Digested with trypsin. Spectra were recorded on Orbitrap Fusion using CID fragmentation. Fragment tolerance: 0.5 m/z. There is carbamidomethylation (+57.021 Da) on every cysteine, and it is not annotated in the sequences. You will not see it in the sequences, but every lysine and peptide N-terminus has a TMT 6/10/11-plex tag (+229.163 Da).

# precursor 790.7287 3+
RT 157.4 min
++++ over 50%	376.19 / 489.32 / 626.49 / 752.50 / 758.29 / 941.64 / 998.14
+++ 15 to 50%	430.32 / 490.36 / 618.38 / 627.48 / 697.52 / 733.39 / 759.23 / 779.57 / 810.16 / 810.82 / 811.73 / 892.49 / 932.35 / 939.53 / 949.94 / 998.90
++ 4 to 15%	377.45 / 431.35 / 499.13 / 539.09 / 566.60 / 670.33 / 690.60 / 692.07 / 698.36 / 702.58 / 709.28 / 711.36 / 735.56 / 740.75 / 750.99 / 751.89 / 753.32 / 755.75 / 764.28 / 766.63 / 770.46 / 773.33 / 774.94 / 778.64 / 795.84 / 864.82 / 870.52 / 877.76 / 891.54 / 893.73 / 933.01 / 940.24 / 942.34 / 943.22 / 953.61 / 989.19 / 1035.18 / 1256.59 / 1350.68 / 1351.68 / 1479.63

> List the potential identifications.
SLPVALES[Phospho]DEETGDELK (99%)

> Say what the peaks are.
m/z 376.19: y1
m/z 489.32: y2
m/z 618.38: y3
m/z 733.39: y4
m/z 891.54: y6
m/z 430.32: b2
m/z 626.49: b4
m/z 697.52: b5
m/z 939.53: b7
m/z 1350.68: b10
m/z 1479.63: b11
m/z 740.75: b11++
m/z 941.64: b15++
m/z 998.14: b16++
m/z 773.33: y5-NH3
m/z 770.46: b13-H3PO4++
m/z 892.49: b15-H3PO4++
m/z 932.35: b15-H2O++
m/z 989.19: b16-H2O++
m/z 499.13: a3
m/z 758.29: precursor-H3PO4+++
m/z 627.48: b4 13C
m/z 698.36: b5 13C
m/z 1351.68: b10 13C

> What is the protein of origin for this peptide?
Junctophilin-3 (Jph3, Q9ET77), residues 699 to 715.

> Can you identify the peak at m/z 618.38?
Peak m/z 618.38 -> y3: the last 3 residues (ELK), charge 1+.